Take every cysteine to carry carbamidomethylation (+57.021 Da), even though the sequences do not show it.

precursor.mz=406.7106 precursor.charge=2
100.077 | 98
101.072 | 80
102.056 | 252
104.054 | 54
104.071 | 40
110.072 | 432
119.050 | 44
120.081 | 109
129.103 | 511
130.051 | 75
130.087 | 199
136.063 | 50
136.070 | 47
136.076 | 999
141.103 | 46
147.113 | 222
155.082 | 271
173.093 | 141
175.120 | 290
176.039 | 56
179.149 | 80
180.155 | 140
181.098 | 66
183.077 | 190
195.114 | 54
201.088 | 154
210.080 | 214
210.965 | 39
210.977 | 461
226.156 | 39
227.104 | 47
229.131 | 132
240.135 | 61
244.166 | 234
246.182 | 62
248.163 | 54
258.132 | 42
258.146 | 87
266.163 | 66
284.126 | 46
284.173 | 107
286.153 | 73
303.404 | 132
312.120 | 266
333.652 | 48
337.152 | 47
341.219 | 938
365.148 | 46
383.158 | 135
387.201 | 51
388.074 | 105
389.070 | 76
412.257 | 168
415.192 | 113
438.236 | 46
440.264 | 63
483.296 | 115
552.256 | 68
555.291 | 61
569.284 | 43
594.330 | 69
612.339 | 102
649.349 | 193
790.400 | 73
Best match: EAEAAPPK (very high, 99%)
Molecular formula: C35H57N9O13 | Precursor mass error: -1.2 ppm | Share of listed intensity explained: 40% | Bonds covered: 6 of 7 | Precursor neutral mass: 811.407 Da
Peak labels:
- 102.056: a1+
- 129.103: y1-H2O+
- 130.087: y1-NH3+
- 147.113: y1+
- 173.093: a2+
- 183.077: b2-H2O+
- 201.088: b2+
- 226.156: y2-H2O+
- 240.135: int. AAP
- 244.166: y2+
- 312.120: b3-H2O+
- 341.219: y3+
- 383.158: b4-H2O+
- 412.257: y4+
- 483.296: y5+
- 594.330: y6-H2O+
- 612.339: y6+

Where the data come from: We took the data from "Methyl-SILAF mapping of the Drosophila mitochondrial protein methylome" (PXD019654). The sample was prepared from Drosophila melanogaster. The study maps mitochondrial protein methylation in Drosophila larvae using stable isotope labelling of amino acids in flies (methyl-SILAF) on holidic food. These runs appear to test whether folate species contribute methyl groups to proteins: larvae were fed heavy-labelled serine and total lysates were compared with a background run. enzyme=trypsin. Acquired with HCD fragmentation.